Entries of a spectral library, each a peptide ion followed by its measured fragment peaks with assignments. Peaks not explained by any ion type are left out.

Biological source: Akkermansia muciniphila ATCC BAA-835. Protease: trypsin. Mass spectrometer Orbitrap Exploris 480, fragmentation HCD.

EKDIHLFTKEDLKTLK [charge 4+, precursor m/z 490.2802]
102.055 8 a1+
110.071 19 Imm-H
120.081 16 Imm-F
129.102 100 y1-H2O+
130.086 20 y1-NH3+
147.113 26 y1+
230.151 7 a2+
240.133 13 b2-H2O+
251.149 7 internal-IH
260.196 8 y2+
301.715 34 y5++
303.156 21 b5-H2O++
355.161 20 b3-H2O+
361.245 16 y3+
366.177 7 internal-DIH
373.171 11 b3+
468.247 7 b4-H2O+
484.250 6 b8-NH3++
485.777 94 precursor-H2O++++
486.027 88 precursor-NH3++++
487.798 10 y8++
529.315 22 y13+++
538.320 14 y9++
567.657 14 y14+++
602.423 8 y5+
602.849 7 y10-H2O++
604.671 10 b15+++
605.304 31 b5-H2O+
611.855 30 y10++
668.399 21 y11++
669.838 19 b11-H2O++
717.450 11 y6+
718.382 8 b6-H2O+
846.491 14 y7+
966.511 5 b8-H2O+
Conf.: 99%

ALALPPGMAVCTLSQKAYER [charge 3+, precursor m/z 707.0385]
136.076 4 Imm-Y
157.133 15 a2+
175.119 9 y1+
185.128 25 b2+
197.129 4 internal-TL-H2O
211.144 3 internal-LP
215.138 4 internal-TL
256.165 40 b3+
341.255 5 a4+
369.250 4 b4+
538.259 4 y4+
666.354 3 y5+
778.881 4 y14++
827.408 26 y15++
875.935 100 y16++
881.449 5 y7+
1198.589 8 y10+
1297.658 4 y11+
Conf.: 99%

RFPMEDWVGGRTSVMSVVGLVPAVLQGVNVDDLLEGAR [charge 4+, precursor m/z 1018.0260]
120.081 11 Imm-F
141.102 10 internal-PA-CO
159.092 6 Imm-W
169.097 29 internal-PA
175.119 8 y1+
186.088 7 internal-QG
268.166 25 internal-VPA
303.178 13 y3+
381.251 8 internal-LVPA
432.219 9 y4+
509.310 12 internal-PAVLQ
545.306 8 y5+
658.391 7 y6+
698.014 8 b19+++
773.416 10 y7+
776.340 11 b6+
883.479 17 y17++
888.443 28 y8+
909.926 7 b16-H2O++
918.930 10 b16++
957.168 8 b27+++
968.462 22 b17++
987.513 14 y9+
1046.516 56 b19++
1101.556 33 y10+
1103.058 47 b20++
1103.555 70 b20++ 13C
1152.587 100 b21++
1200.621 11 y11+
1236.636 12 b23++
1257.643 42 y12+
1286.178 19 b24++
1342.715 10 b25++
1343.219 20 b25++ 13C
1368.693 9 y13-NH3+
1385.705 13 y13+
1498.795 8 y14+
1765.950 9 y17+
Conf.: 90%